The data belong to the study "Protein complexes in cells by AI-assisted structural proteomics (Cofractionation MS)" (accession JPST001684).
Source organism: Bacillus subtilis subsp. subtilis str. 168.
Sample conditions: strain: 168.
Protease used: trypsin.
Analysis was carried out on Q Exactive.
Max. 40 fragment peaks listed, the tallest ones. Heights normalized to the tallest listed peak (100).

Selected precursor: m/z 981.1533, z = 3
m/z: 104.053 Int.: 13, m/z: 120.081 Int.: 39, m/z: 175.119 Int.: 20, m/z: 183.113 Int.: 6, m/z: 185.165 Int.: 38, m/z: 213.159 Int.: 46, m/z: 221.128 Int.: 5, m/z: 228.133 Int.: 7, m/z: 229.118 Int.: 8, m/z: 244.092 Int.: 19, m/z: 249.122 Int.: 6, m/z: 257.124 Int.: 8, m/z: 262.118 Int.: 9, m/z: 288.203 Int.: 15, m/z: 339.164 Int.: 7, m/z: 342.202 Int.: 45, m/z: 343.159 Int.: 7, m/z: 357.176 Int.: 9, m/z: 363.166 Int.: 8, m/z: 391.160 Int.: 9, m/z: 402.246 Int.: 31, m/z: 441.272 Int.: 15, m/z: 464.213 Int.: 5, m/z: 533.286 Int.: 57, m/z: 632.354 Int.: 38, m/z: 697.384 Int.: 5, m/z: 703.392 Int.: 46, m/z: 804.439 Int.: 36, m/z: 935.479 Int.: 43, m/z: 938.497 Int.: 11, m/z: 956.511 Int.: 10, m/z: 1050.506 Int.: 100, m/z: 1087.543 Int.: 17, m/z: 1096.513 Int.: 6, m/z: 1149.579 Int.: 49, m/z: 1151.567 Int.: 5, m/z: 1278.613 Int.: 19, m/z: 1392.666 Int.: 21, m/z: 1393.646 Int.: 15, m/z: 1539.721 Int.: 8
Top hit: LVEVQQTSAMLTTFNEVDMTAVMNLR
Confidence: near certain
Lower-ranked matches: none close
Modifications: none | Calculated monoisotopic mass: 2940.4395 Da | Mass error: -0.5 ppm | Share of listed intensity explained: 96% | Backbone bonds with an ion: 19 of 25 | Organism: Bacillus subtilis | Order not fixed by the main ion series: L1-V2, T7-A9, L11-T13
Interpreted peaks: 104.053 M immonium, 120.081 F immonium, 175.119 y1, 185.165 a2, 213.159 b2, 221.128 TF-28 internal, 228.133 VQ internal, 229.118 VE internal, 244.092 NE internal, 249.122 TF internal, 257.124 QQ internal, 262.118 FN internal, 288.203 y2, 339.164 EVQ-18 internal, 342.202 b3, 343.159 NEV internal, 357.176 EVQ internal, 363.166 TFN internal, 391.160 FNE internal, 402.246 y3, 441.272 b4, 464.213 TTFN internal, 533.286 y4, 632.354 y5, 697.384 b6, 703.392 y6, 804.439 y7, 935.479 y8, 938.497 b9-18, 956.511 b9, 1050.506 y9, 1087.543 b10, 1149.579 y10, 1278.613 y11, 1392.666 y12, 1539.721 y13